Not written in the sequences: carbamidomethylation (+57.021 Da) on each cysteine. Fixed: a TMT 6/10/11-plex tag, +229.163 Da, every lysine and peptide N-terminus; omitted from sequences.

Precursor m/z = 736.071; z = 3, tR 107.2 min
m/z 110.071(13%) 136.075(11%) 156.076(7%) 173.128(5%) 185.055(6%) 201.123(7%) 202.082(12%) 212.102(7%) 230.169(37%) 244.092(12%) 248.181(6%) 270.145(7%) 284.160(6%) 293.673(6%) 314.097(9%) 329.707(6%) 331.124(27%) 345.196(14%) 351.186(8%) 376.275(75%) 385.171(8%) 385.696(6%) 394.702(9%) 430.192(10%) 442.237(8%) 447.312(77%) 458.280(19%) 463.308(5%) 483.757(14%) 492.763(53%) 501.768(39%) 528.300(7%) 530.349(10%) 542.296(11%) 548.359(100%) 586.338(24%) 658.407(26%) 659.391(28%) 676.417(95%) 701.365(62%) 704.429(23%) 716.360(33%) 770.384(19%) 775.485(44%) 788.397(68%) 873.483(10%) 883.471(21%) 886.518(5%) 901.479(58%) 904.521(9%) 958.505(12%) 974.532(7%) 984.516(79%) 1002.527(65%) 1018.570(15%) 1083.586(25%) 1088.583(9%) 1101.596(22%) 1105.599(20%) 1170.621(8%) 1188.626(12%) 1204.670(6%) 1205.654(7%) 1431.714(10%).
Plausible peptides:
#1 DIQDSLTVSNEVQTAK	very strong
Formula: C88[13C]8H162N22[15N]2O34 | Explained intensity: 78% | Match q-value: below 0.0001 | From protein: F-actin-capping protein subunit alpha-2 (CAPZA2, A0M8S9) | Species: Felis catus | Precursor neutral mass: 2205.191 Da | Order not fixed by the main ion series: none
Fragment assignments: 548.359 = y3, 676.417 = y4, 984.516 = b7-H2O, 447.312 = y2, 376.275 = y1, 788.397 = b5, 1002.527 = b7, 701.365 = b4, 901.479 = b6, 775.485 = y5, 230.169 = tag ion, 659.391 = y4-NH3, 331.124 = int QDS, 658.407 = y4-H2O, 1083.586 = b8-H2O, 586.338 = b3, 1101.596 = b8, 883.471 = b6-H2O, 1105.599 = y8, 770.384 = b5-H2O, 458.280 = b2, 1018.570 = y7, 345.196 = b1, 1188.626 = b9, 244.092 = int QD, 202.082 = int SN, 430.192 = int VSNE, 1431.714 = b11, 873.483 = a6, 530.349 = y3-H2O, 1088.583 = y8-NH3, 904.521 = y6, 1170.621 = b9-H2O, 201.123 = int SL, 974.532 = a7, 1204.670 = y9, 329.707 = y4-H2O^2, 173.128 = int SL-CO, 886.518 = y6-H2O

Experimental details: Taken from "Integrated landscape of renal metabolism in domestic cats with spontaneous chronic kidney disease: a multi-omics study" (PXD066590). The biological material was derived from Felis catus. Recorded for this sample: material: kidney cortex. Digestion was done with trypsin. Source instrument: Orbitrap Fusion Lumos.